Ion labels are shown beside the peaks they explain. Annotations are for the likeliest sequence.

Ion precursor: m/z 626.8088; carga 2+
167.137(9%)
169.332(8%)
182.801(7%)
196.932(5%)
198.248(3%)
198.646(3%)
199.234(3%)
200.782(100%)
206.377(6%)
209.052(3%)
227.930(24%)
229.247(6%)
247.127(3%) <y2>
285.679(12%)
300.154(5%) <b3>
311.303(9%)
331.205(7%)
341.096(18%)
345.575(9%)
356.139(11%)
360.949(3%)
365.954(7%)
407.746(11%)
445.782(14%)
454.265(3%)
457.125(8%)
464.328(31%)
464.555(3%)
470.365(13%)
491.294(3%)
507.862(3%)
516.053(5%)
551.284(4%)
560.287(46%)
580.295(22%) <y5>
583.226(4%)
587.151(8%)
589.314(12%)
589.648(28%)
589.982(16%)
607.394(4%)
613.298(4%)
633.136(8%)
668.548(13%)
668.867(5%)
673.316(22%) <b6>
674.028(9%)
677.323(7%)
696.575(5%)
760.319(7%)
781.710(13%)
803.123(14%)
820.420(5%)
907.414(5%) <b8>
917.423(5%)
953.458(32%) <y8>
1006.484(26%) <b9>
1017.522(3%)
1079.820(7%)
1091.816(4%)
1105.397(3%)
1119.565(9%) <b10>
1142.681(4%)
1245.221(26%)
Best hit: DLAPFESFVLD
Conf.: almost certain
Modified residues: none
Formula: C59H85N11O19
Calculated mass: 1251.6023 Da
Cleavages seen: 5 of 10
Residues whose order the peaks leave open: D1-A3, P4-E6, S7-F8

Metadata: Species: Bombyx mori. Enzymatic digestion was performed using trypsin. Instrument | LTQ Orbitrap.